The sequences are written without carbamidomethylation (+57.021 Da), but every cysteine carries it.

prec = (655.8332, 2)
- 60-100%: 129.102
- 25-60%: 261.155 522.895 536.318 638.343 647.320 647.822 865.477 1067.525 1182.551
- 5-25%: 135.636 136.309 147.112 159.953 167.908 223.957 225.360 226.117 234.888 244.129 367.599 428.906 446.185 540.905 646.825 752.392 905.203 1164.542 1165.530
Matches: {"KDSDLTDKFNK": "99%"}
Calculated mass: 1309.6514 Da; Precursor error: +0.3 ppm; Cleavages seen: 7 of 10; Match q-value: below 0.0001; Source protein: High affinity arginine ABC transporter binding lipoprotein (BATR1942_10300, A0ABM5LZ24); Residues: 222-232; Protein's organism: Bacillus atrophaeus
Assigned peaks:
y1-H2O: 129.10
y1: 147.11
b2-H2O: 226.12
b2: 244.13
y2: 261.16
b4: 446.19
y4: 536.32
parent-H2O 2+: 646.83
parent-NH3 2+: 647.32
parent-NH3 2+ 13C: 647.82
y6: 752.39
y7: 865.48
y9: 1067.53
b10: 1164.54
y10-NH3: 1165.53
y10: 1182.55

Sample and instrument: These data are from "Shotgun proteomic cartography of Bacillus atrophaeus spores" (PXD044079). Species: Bacillus atrophaeus ATCC 9372. Experimental condition: strain: ATCC 9372; material: spores; extract: SDS-PAGE single band, trypsin digest. Digested with trypsin. Recorded on Q Exactive HF.